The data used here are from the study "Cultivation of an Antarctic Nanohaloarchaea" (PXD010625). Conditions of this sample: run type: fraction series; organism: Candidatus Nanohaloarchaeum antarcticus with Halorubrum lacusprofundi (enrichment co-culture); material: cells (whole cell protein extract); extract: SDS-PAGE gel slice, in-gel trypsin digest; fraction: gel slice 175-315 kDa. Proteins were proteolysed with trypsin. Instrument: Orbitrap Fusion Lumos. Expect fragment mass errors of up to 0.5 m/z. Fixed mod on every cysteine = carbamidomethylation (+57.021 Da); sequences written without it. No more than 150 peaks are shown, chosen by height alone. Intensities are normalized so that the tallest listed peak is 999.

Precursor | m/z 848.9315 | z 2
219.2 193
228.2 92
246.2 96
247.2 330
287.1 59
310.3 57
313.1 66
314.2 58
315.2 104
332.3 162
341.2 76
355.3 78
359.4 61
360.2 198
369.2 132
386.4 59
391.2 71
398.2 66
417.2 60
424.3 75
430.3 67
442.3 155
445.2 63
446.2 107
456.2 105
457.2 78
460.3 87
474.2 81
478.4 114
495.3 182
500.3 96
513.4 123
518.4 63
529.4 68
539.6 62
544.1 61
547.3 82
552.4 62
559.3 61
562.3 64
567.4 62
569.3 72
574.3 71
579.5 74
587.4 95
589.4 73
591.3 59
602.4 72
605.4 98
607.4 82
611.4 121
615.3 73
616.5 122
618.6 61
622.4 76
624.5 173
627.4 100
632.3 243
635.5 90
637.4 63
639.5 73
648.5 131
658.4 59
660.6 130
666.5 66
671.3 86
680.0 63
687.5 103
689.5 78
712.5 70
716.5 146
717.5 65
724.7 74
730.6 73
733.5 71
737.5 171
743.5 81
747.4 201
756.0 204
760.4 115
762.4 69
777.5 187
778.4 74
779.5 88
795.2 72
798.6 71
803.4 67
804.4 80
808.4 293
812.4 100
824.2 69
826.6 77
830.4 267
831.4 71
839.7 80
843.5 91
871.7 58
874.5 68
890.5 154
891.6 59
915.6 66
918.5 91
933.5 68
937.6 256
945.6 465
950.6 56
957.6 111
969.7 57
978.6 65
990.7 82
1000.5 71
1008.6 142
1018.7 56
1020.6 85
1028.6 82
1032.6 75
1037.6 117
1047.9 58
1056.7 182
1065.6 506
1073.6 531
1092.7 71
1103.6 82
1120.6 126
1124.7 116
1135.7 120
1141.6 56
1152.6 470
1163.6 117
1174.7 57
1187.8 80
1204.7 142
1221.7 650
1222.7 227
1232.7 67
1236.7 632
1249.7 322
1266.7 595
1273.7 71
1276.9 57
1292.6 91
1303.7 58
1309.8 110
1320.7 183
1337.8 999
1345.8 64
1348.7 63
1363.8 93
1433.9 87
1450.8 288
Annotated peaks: 219.2 a2, 247.2 b2, 310.3 y2, 332.3 a3, 360.2 b3, 478.4 y4-NH3, 495.3 y4, 607.4 y5-NH3, 615.3 b6-NH3, 624.5 y5, 632.3 b6, 671.3 b7-H2O, 689.5 b7, 737.5 y6, 743.5 b8-NH3, 760.4 b8, 808.4 y7, 937.6 y8, 1008.6 y9, 1056.7 b11-NH3, 1065.6 y10, 1073.6 b11, 1152.6 y11, 1249.7 y12-NH3, 1266.7 y12, 1320.7 y13-NH3, 1337.8 y13, 1450.8 y14
Peptide call: VFLANSGAEALENAYK, probability 99%
Intensity explained: 37%
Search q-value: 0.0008
Neutral mass: 1695.848 Da